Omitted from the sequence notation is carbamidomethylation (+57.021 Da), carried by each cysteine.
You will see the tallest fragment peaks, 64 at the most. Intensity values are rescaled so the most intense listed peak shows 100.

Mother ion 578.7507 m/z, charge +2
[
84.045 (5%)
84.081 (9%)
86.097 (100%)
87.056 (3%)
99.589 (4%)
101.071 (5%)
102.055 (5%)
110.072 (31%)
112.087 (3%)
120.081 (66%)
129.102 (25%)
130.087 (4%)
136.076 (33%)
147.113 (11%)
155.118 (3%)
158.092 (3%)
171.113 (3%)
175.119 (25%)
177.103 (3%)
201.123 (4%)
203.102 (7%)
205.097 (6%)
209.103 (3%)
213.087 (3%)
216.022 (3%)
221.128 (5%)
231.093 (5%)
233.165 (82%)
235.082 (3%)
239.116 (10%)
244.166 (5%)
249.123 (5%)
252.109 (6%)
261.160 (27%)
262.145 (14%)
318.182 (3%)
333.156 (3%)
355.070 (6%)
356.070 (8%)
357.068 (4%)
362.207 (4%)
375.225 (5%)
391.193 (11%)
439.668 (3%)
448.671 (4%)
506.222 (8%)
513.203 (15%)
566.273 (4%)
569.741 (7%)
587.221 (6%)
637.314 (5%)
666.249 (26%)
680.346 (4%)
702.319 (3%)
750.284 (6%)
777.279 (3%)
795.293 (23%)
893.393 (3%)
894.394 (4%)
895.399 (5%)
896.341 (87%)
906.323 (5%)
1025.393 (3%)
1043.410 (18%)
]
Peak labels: 175.119 (y1), 391.193 (y3), 506.222 (y4), 666.249 (y5), 795.293 (y6), 896.341 (y7), 448.671 (y7 2+), 1043.410 (y8), 261.160 (b2), 362.207 (b3), 158.092 (y1-NH3), 777.279 (y6-H2O), 439.668 (y7-H2O 2+), 1025.393 (y8-H2O), 513.203 (y8-H2O 2+), 233.165 (a2), 569.741 (precursor-H2O 2+), 221.128 (internal-FT-CO), 249.123 (internal-FT), 84.045 (E-H2O immonium), 86.097 (L/I immonium), 102.055 (E immonium), 112.087 (R-NH3 immonium), 120.081 (F immonium)
Suggested sequence: IFTECDESR
Confidence: 0.99
Monoisotopic mass: 1155.4866 Da
Mass error: +0.2 ppm
Share of listed intensity explained: 66%
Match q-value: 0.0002
Protein match: Pyruvate kinase (Esi_0349_0012, D7FYR2)
Location: 15-23
Measured neutral mass: 1155.487 Da
Order not fixed by the main ion series: E7-S8

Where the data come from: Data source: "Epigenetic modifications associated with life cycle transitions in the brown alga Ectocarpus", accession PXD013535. Source organism: Ectocarpus siliculosus. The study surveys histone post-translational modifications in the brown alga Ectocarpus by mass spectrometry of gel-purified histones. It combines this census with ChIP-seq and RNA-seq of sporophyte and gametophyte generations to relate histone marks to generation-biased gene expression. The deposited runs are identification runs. The digestion used trypsin. Fragmentation was carried out by HCD, with Q Exactive HF-X as the instrument.